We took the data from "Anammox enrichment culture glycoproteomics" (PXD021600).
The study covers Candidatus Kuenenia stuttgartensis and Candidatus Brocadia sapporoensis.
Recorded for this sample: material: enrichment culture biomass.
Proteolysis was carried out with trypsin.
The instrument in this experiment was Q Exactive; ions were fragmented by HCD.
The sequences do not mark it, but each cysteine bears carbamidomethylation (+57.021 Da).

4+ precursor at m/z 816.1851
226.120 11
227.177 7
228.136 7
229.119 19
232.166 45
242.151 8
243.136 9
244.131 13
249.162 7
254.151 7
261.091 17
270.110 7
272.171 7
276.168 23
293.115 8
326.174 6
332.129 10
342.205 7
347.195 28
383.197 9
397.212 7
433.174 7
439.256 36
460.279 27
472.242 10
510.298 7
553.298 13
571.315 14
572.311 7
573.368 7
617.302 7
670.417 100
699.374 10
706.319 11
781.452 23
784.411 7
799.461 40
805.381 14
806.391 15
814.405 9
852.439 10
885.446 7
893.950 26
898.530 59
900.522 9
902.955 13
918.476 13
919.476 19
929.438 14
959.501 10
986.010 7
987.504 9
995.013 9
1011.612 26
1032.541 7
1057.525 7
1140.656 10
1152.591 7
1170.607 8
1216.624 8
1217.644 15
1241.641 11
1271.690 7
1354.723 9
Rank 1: EVDKVQDDKIALYEGTIAM[Oxidation]EIVEPIIDAK - very likely, 85%
PTMs: oxidation on M19
Theoretical neutral mass: 3260.6738 Da
Error: +11.5 ppm
Explained intensity: 28%
Bonds covered: 14 of 28
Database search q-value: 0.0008
Measured neutral mass: 3260.711 Da
What each peak is:
229.119	b2
326.174	VEP internal
342.205	EIV internal
439.256	IVEP internal
472.242	b4
510.298	PIIDA internal
553.298	b5-H2O
571.315	b5
699.374	b6
814.405	b7
852.439	b15(2+)
893.950	b16-H2O(2+)
902.955	b16(2+)
929.438	b8
959.501	b17(2+)
986.010	b18-H2O(2+)
995.013	b18(2+)
1057.525	b9
1152.591	b10-H2O
1170.607	b10
1241.641	b11
1354.723	b12